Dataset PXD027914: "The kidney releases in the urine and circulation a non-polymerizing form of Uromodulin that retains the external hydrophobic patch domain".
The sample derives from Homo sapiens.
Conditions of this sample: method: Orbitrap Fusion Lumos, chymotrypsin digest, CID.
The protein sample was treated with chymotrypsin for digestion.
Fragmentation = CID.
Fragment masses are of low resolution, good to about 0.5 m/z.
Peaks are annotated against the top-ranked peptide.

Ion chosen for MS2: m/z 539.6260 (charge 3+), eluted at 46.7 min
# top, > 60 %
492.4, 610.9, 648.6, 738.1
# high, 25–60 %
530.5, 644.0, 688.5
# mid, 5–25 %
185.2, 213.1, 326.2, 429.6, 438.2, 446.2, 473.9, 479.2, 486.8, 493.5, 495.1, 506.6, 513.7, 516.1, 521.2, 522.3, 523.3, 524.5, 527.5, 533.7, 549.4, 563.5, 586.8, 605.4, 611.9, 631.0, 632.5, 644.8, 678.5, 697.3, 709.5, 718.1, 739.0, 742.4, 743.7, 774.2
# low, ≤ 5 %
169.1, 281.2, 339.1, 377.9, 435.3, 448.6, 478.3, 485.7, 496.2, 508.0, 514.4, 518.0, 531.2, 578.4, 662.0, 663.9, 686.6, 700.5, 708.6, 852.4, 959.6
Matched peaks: 492.4 y4+; 738.1 y12++; 688.5 y11++; 516.1 y13+++; 506.6 b9++; 631.0 y10++; 549.4 y9++; 742.4 y6+; 605.4 y5+; 563.5 b10++; 493.5 y4+ isotope; 438.2 b8++
Peptide: AAVDYINKHLPRGY
Match probability: 0.99
Lower-ranked matches: none found
Mods: none; Calculated monoisotopic mass: 1615.8471 Da; Bonds covered: 8 of 13; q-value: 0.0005; Observed mass: 1615.856 Da